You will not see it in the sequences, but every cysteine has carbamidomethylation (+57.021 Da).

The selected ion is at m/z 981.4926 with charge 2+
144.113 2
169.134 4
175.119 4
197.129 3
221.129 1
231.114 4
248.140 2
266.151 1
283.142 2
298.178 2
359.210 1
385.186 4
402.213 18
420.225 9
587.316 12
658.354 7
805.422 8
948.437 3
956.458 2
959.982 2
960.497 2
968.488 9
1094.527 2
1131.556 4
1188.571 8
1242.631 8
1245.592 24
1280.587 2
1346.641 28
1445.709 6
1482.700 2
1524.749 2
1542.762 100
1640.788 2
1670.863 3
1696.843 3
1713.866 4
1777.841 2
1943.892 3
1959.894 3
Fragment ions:
169.134 int. PV-CO
175.119 y1
197.129 int. PV
221.129 a2
231.114 b2-H2O
298.178 int. PVT
402.213 b3-H2O
420.225 b3
587.316 y5
658.354 y6
805.422 y7
968.488 y8
1131.556 y9
1188.571 y10
1245.592 y11
1346.641 y12
1445.709 y13
1524.749 y14-H2O
1542.762 y14
1696.843 y15-NH3
1713.866 y15
Suggested sequence: FTK(carb)PVTGGYYFAPSVER, probable, 90%
Theoretical neutral mass: 1960.9683 Da | Bond coverage: 12 of 16 | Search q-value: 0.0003 | Stretches of unproven order: F1-T2, P13-E16

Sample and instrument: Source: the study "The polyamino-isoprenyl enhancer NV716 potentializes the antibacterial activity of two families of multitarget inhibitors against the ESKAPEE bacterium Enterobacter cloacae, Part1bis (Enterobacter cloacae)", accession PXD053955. The sample under study is from Enterobacter cloacae. Cells treated overnight with probe plus NV716 were bead-lysed, clicked to desthiobiotin-PEG3-azide and enriched on streptavidin. Proteins ran briefly into a NuPAGE gel and were trypsin digested. LC-MS/MS ran on a Q Exactive Plus with HCD, label-free quantification. Experimental condition: strain: ATCC 23355; material: cell lysate; extract: streptavidin enrichment of click-labelled proteins. Cleavage enzyme: trypsin. These spectra were measured on Q Exactive Plus. Multiply charged fragments may be listed at their singly charged m/z, since the data were charge-deconvoluted.